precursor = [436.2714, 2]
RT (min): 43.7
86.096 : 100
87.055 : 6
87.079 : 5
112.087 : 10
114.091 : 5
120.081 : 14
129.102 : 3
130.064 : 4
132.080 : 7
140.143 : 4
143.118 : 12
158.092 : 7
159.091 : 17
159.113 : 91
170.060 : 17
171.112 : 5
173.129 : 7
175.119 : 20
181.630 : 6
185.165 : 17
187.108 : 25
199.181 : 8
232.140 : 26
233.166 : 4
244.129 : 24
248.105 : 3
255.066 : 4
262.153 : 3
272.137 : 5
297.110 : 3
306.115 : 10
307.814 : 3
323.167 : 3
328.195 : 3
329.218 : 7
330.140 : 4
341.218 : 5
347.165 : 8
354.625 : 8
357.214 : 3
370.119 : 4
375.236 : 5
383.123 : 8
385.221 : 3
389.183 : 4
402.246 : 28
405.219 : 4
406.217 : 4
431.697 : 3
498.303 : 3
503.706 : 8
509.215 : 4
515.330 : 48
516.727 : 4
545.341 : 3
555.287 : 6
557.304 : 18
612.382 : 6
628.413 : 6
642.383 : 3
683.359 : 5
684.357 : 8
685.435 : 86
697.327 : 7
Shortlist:
  SVGIIGLGR: 0.90
  SVGLLGLGR: 0.05
PTMs: none; Formula: C38H70N12O11; Cleavages seen: 6 of 8; Neutral mass: 870.528 Da; Residues the ladder does not order: S1-V2, G6-L7
Interpreted peaks for the leading candidate: 175.119: y1 +R; 232.140: y2 +G; 402.246: y4 +GL; 515.330: y5 +I; 628.413: y6 +I; 685.435: y7 +G; 187.108: b2 +SV; 244.129: b3 +G; 357.214: b4 +I; 158.092: y1-NH3; 328.195: y3-NH3; 385.221: y4-NH3; 498.303: y5-NH3; 159.113: a2; 329.218: a4; 143.118: internal GI-CO; 171.112: internal GI; 341.218: internal GIIG; 86.096: imm(L/I); 112.087: imm(R-NH3)

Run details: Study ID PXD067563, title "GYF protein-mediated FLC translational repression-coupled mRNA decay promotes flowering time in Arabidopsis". Organism of origin: Arabidopsis thaliana. Experimental condition: material: seedlings; time: 1 week old; genotype: wild type; treatment: GFP-Trap pull-down; extract: GFP-Trap immunoprecipitate, on-bead digest. Digestion: trypsin. The spectra come from Orbitrap Eclipse, and fragmentation was by HCD.